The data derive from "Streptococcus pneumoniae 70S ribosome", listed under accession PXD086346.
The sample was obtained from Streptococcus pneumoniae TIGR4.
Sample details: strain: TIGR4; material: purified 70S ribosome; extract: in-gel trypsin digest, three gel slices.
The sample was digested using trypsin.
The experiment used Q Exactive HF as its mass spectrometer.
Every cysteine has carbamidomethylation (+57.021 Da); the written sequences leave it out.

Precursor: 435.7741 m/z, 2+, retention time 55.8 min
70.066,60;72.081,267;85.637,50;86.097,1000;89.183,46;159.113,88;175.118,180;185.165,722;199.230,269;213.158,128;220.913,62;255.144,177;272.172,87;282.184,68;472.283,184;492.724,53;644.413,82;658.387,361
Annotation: 70.066 -> imm(P); 72.081 -> imm(V); 86.097 -> imm(L/I); 175.118 -> y1; 185.165 -> a2; 213.158 -> b2; 255.144 -> y2-NH3; 272.172 -> y2; 282.184 -> b3-H2O; 472.283 -> y4; 658.387 -> y6
ID: LVSVSLPR
Posterior probability: 99%
Formula: C39H71N11O11
Explained intensity: 83%
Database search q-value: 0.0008
Taxon: Streptococcus pneumoniae